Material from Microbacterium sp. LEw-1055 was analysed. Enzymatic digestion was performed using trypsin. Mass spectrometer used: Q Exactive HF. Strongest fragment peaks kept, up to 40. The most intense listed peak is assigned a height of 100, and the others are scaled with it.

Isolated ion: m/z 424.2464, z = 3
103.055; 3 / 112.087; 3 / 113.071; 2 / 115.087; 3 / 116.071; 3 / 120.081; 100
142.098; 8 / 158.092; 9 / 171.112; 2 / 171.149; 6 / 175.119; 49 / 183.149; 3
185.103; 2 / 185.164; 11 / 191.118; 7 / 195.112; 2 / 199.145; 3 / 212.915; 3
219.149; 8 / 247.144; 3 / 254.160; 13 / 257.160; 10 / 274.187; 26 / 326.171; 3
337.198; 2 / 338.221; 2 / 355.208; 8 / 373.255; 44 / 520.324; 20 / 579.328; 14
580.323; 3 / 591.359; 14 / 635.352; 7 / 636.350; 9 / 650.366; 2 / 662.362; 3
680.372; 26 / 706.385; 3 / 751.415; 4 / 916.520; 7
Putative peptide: TPRPLDAFVVR
Confidence: almost certain
Mods: none
Molecular formula: C58H95N17O15
Mass error: -1.6 ppm
Share of listed intensity explained: 85%
Bonds covered: 7 of 10
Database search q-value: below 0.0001
Measured neutral mass: 1269.717 Da
Order not fixed by the main ion series: T1-R3, P4-L5
Fragment matches:
| m/z | ion |
|---|---|
| 112.087 | imm(R-NH3) |
| 120.081 | imm(F) |
| 158.092 | y1-NH3 |
| 171.112 | a2 |
| 171.149 | internal VV-CO |
| 175.119 | y1 |
| 199.145 | internal VV |
| 219.149 | internal FV-CO |
| 247.144 | internal FV |
| 254.160 | internal PR |
| 257.160 | y2-NH3 |
| 274.187 | y2 |
| 326.171 | internal PLD |
| 337.198 | b3-H2O |
| 355.208 | b3 |
| 373.255 | y3 |
| 520.324 | y4 |
| 579.328 | internal PRPLD |
| 591.359 | y5 |
| 650.366 | internal PRPLDA |
| 662.362 | b6-H2O |
| 680.372 | b6 |
| 706.385 | y6 |
| 751.415 | b7 |
| 916.520 | y8 |